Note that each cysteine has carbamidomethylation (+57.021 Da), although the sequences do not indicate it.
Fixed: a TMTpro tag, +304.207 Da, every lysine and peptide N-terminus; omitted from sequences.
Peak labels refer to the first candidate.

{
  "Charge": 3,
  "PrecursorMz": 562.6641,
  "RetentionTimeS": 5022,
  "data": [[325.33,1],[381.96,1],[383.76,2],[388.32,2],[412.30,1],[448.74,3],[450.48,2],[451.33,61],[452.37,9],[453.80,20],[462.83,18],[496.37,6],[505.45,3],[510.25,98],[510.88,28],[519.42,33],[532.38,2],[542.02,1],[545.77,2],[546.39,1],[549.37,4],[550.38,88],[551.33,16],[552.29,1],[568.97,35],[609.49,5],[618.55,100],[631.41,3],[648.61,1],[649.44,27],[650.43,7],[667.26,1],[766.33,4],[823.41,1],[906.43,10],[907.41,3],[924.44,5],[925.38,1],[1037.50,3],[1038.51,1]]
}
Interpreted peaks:
y1 451.33
y2 550.38
y3 649.44
b3 667.26
b4 766.33
b4++ 383.76
b5 823.41
b6 924.44
b6++ 462.83
b7 1037.50
b7++ 519.42
b8++ 568.97
b9++ 618.55
y2-H2O 532.38
y3-H2O 631.41
b6-H2O 906.43
b6-H2O++ 453.80
b9-H2O++ 609.49
y7++ or b7-H2O++ 510.25
y1 isotope 452.37
y2 isotope 551.33
y3 isotope 650.43
b6-H2O isotope 907.41
b6 isotope 925.38
b7 isotope 1038.51
Top hit: DSCVGTLVVK - secure, 99%
Elemental formula: C61[13C]14H130N14[15N]4O22S
Explained intensity: 90%
Cleavages seen: 7 of 9
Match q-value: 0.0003
Protein match: Complement C3 (C3, P01026)
Position in protein: 556-565
Species: Rattus norvegicus
Stretches of unproven order: D1-C3

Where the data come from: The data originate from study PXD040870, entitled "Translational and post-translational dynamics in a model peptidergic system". The sample was obtained from Rattus norvegicus. Sample details: strain: Sprague Dawley; material: supraoptic nucleus (neuronal cell bodies); group: treatments mixed within TMT plex: control and 48 h water deprivation; fraction: 12. The sample was digested using trypsin. Spectra from Orbitrap Fusion Lumos, fragmentation method CID. Fragment m/z values are accurate only to about 0.5.